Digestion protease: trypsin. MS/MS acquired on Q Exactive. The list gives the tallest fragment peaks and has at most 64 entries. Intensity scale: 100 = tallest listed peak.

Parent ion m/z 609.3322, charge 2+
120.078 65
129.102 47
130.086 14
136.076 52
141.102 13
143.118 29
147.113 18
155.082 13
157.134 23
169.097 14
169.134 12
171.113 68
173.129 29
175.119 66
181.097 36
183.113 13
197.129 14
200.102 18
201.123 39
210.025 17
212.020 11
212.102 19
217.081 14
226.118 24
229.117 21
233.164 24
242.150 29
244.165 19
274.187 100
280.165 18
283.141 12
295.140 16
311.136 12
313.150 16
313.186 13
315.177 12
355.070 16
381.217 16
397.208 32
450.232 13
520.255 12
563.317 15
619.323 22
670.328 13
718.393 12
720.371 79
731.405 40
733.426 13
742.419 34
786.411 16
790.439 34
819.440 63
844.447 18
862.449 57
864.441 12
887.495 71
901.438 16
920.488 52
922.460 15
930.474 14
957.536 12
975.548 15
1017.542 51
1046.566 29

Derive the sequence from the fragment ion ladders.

Since the precursor at m/z 609.3322 has charge 2+, its neutral mass is 1216.650 Da.

Here is the y series, read from the C-terminus and starting from water plus a proton (19.018):
y1 175.119: +156.101 = R
y2 274.187: +99.068 = V
y4 520.255: +246.068 = possibly D + M (order not shown)
y5 619.323: +99.068 = V
y6 720.371: +101.048 = T
y7 819.440: +99.069 = V
y8 920.488: +101.048 = T
y9 1017.542: +97.054 = P
MH+ minus the last y ion: 200.12 = possibly L/I + S, or T + V (order not shown)

From these steps alone: [200.12 Da]PTVTV[246.068 Da]VR.

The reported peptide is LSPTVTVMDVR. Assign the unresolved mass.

Gap 200.12 -> LS (200.116)
Gap 246.068 -> MD (246.067)
Calculated mass 1216.649 Da; observed 1216.650 Da.

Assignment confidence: almost certain
Fragment ions: [(173.129, "a2"), (175.119, "y1"), (183.113, "b2-18"), (201.123, "b2"), (274.187, "y2"), (280.165, "b3-18"), (381.217, "b4-18"), (520.255, "y4"), (619.323, "y5"), (720.371, "y6"), (819.440, "y7"), (920.488, "y8"), (1017.542, "y9")]